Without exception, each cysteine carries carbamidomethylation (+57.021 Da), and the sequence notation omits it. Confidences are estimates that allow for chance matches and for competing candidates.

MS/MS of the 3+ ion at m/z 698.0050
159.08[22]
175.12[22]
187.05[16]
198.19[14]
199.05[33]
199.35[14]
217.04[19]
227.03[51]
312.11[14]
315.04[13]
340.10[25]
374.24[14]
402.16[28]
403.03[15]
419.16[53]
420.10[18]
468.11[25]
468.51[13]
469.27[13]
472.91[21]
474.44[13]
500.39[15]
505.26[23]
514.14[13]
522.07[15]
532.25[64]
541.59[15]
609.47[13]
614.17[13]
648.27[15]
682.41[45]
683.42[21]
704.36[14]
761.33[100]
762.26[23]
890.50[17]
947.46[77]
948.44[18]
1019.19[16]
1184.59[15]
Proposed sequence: PELQVDFGTGTGEGGDIPFR
Certainty: confident
Calculated monoisotopic mass: 2090.9909 Da; Bonds covered: 11 of 19; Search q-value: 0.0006; Order taken from the database: P1-E2, V5-D6, F7-T11, G15-D16, P18-F19
Peak identities: y1 175.12, y3 419.16, y4 532.25, y6 704.36, y7 761.33, y8 890.50, y9 947.46, y9++ 474.44, b2 227.03, b3 340.10, b4 468.11, b6 682.41, y3-NH3 402.16, a2 199.05, a3 312.11, y3 M+1 420.10, b6 M+1 683.42, y7 M+1 762.26, y9 M+1 948.44

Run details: For digestion, trypsin was used. Fragmentation mode: HCD. Fragment tolerance: 0.5 m/z.